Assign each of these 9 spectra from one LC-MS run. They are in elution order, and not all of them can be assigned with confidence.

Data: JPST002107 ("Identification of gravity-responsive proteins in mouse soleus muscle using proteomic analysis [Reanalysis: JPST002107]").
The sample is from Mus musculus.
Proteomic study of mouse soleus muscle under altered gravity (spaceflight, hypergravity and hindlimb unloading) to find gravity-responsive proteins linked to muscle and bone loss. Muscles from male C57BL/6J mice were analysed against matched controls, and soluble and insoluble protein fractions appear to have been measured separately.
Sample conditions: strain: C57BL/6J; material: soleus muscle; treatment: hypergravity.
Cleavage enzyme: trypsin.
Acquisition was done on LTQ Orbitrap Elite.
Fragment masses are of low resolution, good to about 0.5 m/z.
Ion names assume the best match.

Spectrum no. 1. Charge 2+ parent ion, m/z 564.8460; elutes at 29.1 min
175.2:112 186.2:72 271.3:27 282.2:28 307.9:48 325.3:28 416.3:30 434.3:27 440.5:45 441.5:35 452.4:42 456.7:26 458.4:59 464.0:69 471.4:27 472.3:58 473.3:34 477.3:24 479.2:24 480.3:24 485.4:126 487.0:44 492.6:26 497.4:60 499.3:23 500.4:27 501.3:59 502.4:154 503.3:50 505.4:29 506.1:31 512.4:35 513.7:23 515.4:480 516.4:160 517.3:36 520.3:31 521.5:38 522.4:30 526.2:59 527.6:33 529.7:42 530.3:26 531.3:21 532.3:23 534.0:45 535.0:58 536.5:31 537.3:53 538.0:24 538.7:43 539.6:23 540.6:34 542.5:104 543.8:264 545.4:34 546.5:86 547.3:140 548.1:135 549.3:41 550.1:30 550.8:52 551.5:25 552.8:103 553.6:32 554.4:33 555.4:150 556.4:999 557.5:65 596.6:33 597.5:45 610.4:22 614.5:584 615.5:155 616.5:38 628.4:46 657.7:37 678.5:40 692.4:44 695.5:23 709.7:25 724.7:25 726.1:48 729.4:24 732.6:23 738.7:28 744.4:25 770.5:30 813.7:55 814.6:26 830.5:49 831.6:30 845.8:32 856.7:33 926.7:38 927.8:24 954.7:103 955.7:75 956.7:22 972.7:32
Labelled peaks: 175.2 [y1+], 186.2 [b1+], 271.3 [a2+], 282.2 [b2-NH3+], 497.4 [b4-H2O+], 515.4 [b4+], 516.4 [b4+ isotope], 597.5 [y5-NH3+], 610.4 [b5-H2O+], 614.5 [y5+], 615.5 [y5+ isotope], 628.4 [b5+], 954.7 [b8+], 955.7 [b8+ isotope]
First choice: [Carbamidomethyl]-KLTDIGIRR
Assignment confidence: toss-up, 45%
Alternative assignments: K[Carbamidomethyl]LTDIGIRR [toss-up, 45%]
The peaks do not settle the modification site.

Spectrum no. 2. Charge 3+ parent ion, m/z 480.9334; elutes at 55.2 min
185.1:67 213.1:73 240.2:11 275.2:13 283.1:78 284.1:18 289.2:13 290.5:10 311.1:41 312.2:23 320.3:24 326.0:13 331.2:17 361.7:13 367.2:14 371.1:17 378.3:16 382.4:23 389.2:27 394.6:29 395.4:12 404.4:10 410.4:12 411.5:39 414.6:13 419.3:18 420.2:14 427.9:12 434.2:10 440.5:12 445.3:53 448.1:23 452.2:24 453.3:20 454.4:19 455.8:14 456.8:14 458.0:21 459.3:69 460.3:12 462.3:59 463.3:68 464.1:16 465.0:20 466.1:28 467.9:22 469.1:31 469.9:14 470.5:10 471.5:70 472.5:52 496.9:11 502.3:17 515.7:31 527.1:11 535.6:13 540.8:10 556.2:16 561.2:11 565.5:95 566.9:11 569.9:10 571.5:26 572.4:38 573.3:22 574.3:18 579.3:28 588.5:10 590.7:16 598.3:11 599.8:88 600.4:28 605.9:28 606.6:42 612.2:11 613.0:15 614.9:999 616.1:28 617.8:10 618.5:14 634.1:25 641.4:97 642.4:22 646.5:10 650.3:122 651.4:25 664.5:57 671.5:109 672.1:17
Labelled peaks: 411.5 [b4+], 565.5 [y10++], 614.9 [y11++], 664.5 [y6+], 671.5 [y12++]
First choice: VLVVH[Carbamidomethyl]DGFEGLAK
Assignment confidence: long shot, 25%
Alternative assignments: VLVVHDGFE[Carbamidomethyl]GLAK [long shot, 15%]; VLVVHD[Carbamidomethyl]GFEGLAK [long shot, 15%]; VLVVHDGFEGLAK[Carbamidomethyl] [long shot, 15%]
The peaks do not settle the modification site.

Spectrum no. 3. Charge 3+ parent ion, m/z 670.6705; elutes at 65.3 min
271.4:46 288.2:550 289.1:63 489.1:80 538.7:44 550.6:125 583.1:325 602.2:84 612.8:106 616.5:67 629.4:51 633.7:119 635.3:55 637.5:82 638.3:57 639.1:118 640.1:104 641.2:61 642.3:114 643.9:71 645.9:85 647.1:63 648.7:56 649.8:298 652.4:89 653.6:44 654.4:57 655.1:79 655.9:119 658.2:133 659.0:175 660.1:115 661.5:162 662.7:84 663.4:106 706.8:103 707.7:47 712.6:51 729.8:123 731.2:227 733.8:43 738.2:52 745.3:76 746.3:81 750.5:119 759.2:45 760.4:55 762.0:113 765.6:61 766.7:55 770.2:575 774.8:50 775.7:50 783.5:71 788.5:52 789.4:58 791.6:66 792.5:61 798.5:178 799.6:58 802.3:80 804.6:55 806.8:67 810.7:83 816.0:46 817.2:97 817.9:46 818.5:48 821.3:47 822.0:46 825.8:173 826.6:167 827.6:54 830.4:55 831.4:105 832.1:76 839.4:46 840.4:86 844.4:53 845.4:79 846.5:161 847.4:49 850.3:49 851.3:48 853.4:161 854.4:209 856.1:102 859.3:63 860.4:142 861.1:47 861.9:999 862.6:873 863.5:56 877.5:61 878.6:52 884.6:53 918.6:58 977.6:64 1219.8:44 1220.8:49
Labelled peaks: nothing assigned
First choice: none found

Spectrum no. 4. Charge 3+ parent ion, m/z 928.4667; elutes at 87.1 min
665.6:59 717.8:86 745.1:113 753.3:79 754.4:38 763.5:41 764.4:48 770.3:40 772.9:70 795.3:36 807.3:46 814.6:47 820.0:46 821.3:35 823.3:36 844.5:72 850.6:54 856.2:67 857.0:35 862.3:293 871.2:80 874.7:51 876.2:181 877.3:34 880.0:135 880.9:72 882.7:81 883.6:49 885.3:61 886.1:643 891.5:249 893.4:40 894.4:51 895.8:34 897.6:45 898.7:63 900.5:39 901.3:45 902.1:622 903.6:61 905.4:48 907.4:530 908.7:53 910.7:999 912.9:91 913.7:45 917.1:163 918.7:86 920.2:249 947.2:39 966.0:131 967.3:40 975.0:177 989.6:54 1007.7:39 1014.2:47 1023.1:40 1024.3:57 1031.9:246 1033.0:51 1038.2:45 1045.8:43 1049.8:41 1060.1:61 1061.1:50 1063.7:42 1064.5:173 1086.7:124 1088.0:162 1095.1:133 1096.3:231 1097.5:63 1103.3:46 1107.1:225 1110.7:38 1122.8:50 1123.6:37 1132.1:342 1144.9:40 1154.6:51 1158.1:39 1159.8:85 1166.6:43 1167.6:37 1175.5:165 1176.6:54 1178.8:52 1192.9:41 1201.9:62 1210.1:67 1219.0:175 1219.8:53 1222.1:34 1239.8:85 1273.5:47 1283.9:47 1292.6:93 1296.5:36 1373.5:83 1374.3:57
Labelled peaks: 880.0 [b17-H2O++], 891.5 [y16++], 975.0 [y17++], 1007.7 [y8+], 1031.9 [y18++], 1096.3 [y19++], 1175.5 [y21++], 1219.0 [y22++], 1292.6 [y23++], 1296.5 [b12+]
First choice: SLFSSAENEPPVPLVGNWRPPQPVK with a calcium ion in place of two protons (+37.947 Da); the site is not settled
Assignment confidence: very likely, 90%
Alternative assignments: -

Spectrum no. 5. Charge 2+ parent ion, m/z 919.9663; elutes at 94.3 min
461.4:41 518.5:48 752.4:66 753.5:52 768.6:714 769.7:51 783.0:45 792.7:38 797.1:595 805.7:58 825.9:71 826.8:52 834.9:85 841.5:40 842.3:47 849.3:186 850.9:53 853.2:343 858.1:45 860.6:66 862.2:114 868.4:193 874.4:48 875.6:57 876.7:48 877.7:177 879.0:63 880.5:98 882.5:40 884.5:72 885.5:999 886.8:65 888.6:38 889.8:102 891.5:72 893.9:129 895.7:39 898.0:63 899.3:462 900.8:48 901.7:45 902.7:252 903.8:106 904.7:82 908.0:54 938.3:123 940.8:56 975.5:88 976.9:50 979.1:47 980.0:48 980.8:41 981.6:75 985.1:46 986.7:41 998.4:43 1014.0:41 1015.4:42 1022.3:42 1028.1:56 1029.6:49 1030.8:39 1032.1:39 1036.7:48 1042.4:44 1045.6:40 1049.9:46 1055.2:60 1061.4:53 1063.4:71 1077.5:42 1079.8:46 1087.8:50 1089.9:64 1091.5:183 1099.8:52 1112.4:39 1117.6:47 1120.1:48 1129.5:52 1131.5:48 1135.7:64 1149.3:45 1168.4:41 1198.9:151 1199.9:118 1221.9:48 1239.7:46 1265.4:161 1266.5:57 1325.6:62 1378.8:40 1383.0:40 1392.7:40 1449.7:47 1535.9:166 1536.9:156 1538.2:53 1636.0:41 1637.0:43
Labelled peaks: 461.4 [y4+], 752.4 [y6+], 768.6 [y13++], 860.6 [b7+], 880.5 [y7+], 1325.6 [y11+], 1378.8 [b11+], 1449.7 [b12+], 1535.9 [y13+], 1536.9 [y13+ isotope]
First choice: [Carbamidomethyl]-VFPLSC[Carbamidomethyl]VVQQYAWGK
Assignment confidence: long shot, 35%
Alternative assignments: -

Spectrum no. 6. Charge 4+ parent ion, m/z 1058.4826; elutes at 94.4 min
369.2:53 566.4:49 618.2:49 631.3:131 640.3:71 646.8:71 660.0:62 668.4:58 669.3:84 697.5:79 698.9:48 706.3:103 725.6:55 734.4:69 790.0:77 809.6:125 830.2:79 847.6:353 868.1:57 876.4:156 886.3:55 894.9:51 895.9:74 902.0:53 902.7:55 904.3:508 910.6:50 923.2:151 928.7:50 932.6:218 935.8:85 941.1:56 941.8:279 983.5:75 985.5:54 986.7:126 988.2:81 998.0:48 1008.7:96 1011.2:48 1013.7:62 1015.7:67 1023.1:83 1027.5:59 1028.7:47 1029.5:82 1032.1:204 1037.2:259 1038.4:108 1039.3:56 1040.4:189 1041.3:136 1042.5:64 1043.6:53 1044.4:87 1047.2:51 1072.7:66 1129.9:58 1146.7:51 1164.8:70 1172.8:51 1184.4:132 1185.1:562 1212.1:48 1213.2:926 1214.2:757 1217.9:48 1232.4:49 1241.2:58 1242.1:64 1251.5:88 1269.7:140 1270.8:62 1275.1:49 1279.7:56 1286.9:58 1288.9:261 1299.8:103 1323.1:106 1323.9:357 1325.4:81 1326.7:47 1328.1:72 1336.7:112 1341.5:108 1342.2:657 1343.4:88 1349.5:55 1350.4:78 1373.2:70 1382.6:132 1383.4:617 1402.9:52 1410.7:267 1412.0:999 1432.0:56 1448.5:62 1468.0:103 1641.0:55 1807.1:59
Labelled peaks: nothing assigned
First choice: unknown

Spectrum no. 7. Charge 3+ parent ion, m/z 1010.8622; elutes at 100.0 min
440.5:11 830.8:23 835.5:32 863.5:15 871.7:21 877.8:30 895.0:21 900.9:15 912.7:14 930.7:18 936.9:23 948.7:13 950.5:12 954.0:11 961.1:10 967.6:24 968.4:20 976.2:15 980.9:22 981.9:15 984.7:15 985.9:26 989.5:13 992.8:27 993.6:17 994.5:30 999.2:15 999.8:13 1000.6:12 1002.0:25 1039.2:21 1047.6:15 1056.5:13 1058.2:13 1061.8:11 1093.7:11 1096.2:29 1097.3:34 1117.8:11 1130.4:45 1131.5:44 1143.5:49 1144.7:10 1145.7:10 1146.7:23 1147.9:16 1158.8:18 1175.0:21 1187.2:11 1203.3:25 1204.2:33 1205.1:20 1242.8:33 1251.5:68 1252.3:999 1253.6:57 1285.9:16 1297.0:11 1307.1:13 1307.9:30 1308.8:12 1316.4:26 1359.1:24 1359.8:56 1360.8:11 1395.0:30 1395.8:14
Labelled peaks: 1251.5 [y27++], 1253.6 [b14-H2O+]
First choice: GMVQGGLGATQSALVGTK[Carbamyl]EAVSGGVMGAVGVAK
Assignment confidence: long shot, 20%
Alternative assignments: GMVQGGLGATQSALVGTKEAVSGGVMGAVGVAK[Carbamyl] [long shot, 10%]
The peaks do not settle the modification site.

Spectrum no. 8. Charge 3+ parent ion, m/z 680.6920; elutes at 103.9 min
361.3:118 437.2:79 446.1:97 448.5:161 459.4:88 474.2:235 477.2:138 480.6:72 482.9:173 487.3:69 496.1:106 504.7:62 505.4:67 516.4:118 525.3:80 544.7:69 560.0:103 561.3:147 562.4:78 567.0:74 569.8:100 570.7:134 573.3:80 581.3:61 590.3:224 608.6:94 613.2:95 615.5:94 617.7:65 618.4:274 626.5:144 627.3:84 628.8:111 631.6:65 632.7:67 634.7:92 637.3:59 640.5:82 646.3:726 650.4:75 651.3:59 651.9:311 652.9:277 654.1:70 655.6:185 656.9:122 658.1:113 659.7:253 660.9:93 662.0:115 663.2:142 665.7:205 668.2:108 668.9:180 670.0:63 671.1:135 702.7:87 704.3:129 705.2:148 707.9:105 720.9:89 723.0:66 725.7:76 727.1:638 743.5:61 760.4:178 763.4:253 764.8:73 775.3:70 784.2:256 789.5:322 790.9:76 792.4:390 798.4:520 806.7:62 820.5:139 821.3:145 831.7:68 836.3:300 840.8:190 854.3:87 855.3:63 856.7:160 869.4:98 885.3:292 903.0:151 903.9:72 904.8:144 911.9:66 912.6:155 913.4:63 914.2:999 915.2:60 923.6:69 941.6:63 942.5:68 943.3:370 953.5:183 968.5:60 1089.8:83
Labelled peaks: 361.3 [y3+], 474.2 [y4+], 569.8 [b11++], 573.3 [y5+], 626.5 [b12++], 658.1 [y11++], 743.5 [y13++], 784.2 [b15++], 789.5 [y7+], 792.4 [y14++], 820.5 [y15++], 885.3 [y16++ or y8-NH3+], 942.5 [y17++]
First choice: GVDEGPNGLK[Carboxymethyl]LISEVIGER
Assignment confidence: likely, 70%
Alternative assignments: -

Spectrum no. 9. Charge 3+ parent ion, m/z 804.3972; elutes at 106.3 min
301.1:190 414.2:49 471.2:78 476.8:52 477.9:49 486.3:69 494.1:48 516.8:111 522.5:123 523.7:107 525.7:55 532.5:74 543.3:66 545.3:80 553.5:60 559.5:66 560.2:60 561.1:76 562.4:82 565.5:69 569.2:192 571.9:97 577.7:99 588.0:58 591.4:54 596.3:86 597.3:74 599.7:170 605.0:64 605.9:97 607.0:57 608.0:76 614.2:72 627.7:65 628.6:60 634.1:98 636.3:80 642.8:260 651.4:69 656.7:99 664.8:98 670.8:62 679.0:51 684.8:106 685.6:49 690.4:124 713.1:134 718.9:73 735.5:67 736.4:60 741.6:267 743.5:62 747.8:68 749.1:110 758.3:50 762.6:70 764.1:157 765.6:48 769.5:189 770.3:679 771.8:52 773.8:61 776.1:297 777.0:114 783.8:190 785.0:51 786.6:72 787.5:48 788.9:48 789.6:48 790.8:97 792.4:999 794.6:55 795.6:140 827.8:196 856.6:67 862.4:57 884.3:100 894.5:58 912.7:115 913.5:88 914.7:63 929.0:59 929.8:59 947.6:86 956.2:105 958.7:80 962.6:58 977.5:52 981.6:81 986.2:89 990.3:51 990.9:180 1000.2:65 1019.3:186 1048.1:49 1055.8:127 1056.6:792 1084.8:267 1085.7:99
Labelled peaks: nothing assigned
First choice: no peptide assigned